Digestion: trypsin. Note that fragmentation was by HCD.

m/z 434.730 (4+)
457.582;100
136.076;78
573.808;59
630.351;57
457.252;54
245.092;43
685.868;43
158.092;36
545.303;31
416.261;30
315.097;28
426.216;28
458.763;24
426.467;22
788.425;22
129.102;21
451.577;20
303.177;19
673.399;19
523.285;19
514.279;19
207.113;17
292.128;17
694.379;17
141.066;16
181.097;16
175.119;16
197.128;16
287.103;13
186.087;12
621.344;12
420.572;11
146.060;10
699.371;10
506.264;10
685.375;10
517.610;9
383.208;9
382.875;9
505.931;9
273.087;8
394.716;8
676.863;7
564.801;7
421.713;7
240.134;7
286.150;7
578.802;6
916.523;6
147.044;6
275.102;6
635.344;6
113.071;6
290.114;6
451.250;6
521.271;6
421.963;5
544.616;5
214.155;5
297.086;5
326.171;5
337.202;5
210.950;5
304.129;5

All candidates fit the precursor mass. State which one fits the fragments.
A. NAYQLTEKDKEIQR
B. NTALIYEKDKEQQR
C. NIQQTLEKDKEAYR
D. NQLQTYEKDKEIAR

The answer is A. Matched b and y ions stand at 19 for A, 3 for B, 2 for C and 2 for D.

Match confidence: 0.99
Assignments: 175.119: y1, 303.177: y2, 416.261: y3, 545.303: y4, 673.399: y5, 337.202: y5^2, 788.425: y6, 394.716: y6^2, 916.523: y7, 458.763: y7^2, 523.285: y8^2, 573.808: y9^2, 382.875: y9^3, 630.351: y10^2, 420.572: y10^3, 694.379: y11^2, 517.610: y12^3, 186.087: b2, 521.271: b13^3, 286.150: y2-NH3, 514.279: y8-H2O^2, 564.801: y9-H2O^2, 621.344: y10-H2O^2, 685.375: y11-H2O^2, 685.868: y11-NH3^2, 158.092: a2, 292.128: internal-YQ, 506.264: internal-YQLT, 136.076: imm Y, 383.208: y9^3 13C